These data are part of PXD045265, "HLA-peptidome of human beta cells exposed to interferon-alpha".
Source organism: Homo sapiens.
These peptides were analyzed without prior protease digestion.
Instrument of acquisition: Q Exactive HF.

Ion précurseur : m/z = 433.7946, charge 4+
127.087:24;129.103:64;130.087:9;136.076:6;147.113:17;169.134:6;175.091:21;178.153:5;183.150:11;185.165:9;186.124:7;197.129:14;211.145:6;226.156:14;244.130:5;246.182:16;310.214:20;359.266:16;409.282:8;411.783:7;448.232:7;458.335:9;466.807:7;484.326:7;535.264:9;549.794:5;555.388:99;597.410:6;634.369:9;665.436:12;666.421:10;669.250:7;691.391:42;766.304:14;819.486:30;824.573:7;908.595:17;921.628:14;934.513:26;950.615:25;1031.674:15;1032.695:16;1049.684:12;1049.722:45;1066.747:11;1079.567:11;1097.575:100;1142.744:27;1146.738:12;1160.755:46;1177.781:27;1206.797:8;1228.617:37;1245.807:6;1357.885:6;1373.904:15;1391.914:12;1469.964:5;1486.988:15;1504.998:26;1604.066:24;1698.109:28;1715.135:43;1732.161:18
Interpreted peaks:
147.11,y1
246.18,y2
359.27,y3
458.34,y4
555.39,y5
908.60,y8
1206.80,y11
1391.91,y13
1505.00,y14
1604.07,y15
824.57,b8
921.63,b9
1049.72,b10
1177.78,b11
1373.90,b13
1486.99,b14
129.10,y1-H2O
130.09,y1-NH3
666.42,y6-NH3
211.15,b2-NH3
1032.70,b10-NH3
1160.76,b11-NH3
1469.96,b14-NH3
1732.16,p
310.21,int PVI
409.28,int PVIV
Peptide call: KVLGKGKLPKQPVIVK
Certainty: 0.99
Also possible: none in contention
Modified residues: none | Formula: C82H150N22O18 | Monoisotopic mass: 1731.1498 Da | Backbone bonds with an ion: 12 of 15 | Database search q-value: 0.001 | Taxon: Homo sapiens | Precursor neutral mass: 1731.149 Da